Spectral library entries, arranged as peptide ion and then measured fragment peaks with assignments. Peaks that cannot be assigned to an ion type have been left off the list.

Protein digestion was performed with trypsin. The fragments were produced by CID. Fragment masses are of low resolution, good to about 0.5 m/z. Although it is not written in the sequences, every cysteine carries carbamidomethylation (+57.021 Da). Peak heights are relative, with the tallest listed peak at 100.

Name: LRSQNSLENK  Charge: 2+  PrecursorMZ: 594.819
244.1 10 y2-NH3
253.2 9 b2-NH3
261.2 25 y2
270.3 5 b2
357.3 6 b3
372.3 13 y3-H2O
390.2 7 y3
468.2 4 b4-NH3
503.3 8 y4
599.3 11 b5
668.3 6 b6-H2O
686.4 17 b6
771.4 13 a7
782.5 5 b7-NH3
799.5 46 b7
800.4 14 b7 M+1
911.5 10 b8-NH3
912.4 7 b8-NH3 M+1
919.5 13 y8
920.5 5 y8 M+1
928.5 100 b8
929.5 38 b8 M+1
1042.5 30 b9
Est. probability: 99%